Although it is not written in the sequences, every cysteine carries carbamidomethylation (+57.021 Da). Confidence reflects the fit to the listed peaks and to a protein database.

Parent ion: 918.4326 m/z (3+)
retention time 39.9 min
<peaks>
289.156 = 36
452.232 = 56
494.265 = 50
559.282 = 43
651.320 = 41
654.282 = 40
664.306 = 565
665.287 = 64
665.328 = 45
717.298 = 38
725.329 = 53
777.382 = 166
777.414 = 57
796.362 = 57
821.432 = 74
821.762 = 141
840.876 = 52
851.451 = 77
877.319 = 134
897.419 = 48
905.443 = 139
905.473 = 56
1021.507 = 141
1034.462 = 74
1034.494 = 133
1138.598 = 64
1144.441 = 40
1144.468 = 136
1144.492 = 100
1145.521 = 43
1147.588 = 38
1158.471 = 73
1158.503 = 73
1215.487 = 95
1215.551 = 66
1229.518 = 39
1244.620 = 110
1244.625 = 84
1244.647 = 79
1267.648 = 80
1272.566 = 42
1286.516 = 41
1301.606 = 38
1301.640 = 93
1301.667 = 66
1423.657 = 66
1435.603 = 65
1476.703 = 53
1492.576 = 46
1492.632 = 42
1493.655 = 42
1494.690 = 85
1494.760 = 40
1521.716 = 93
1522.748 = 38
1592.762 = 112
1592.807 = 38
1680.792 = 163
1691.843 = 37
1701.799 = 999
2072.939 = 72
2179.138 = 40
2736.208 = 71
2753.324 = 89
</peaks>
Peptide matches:
1. FEALAAHDALVELSGAM[Oxidation]NTAACSLM[Oxidation]K - 0.90
Modifications: oxidation on M17 and oxidation on M25
Calculated monoisotopic mass: 2752.2870 Da
Mass error: -4.0 ppm
Matched intensity: 13%
Observed mass: 2752.276 Da
Assigned peaks:
<peaks>
289.156 = 36 = ?
452.232 = 56 = ?
494.265 = 50 = y4
559.282 = 43 = ?
651.320 = 41 = ?
654.282 = 40 = y5
664.306 = 565 = ?
665.287 = 64 = ?
665.328 = 45 = ?
717.298 = 38 = ?
725.329 = 53 = y6
777.382 = 166 = ?
777.414 = 57 = ?
796.362 = 57 = y7
821.432 = 74 = ?
821.762 = 141 = ?
840.876 = 52 = ?
851.451 = 77 = ?
877.319 = 134 = ?
897.419 = 48 = y8
905.443 = 139 = y17-18(2+)
905.473 = 56 = ?
1021.507 = 141 = b10-18
1034.462 = 74 = ?
1034.494 = 133 = ?
1138.598 = 64 = b11
1144.441 = 40 = ?
1144.468 = 136 = ?
1144.492 = 100 = ?
1145.521 = 43 = ?
1147.588 = 38 = ?
1158.471 = 73 = ?
1158.503 = 73 = y10
1215.487 = 95 = ?
1215.551 = 66 = ?
1229.518 = 39 = y11
1244.620 = 110 = ?
1244.625 = 84 = ?
1244.647 = 79 = ?
1267.648 = 80 = b12
1272.566 = 42 = ?
1286.516 = 41 = ?
1301.606 = 38 = ?
1301.640 = 93 = ?
1301.667 = 66 = ?
1423.657 = 66 = ?
1435.603 = 65 = ?
1476.703 = 53 = ?
1492.576 = 46 = ?
1492.632 = 42 = ?
1493.655 = 42 = ?
1494.690 = 85 = ?
1494.760 = 40 = ?
1521.716 = 93 = ?
1522.748 = 38 = ?
1592.762 = 112 = ?
1592.807 = 38 = ?
1680.792 = 163 = ?
1691.843 = 37 = ?
1701.799 = 999 = ?
2072.939 = 72 = ?
2179.138 = 40 = ?
2736.208 = 71 = ?
2753.324 = 89 = ?
</peaks>

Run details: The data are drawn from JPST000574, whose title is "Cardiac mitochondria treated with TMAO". The biological material was derived from Mus musculus. Experimental condition: run type: fraction series; material: cardiac mitochondria; extract: SDS-PAGE in-gel tryptic digest. Protease used: trypsin. These spectra were measured on TripleTOF 5600.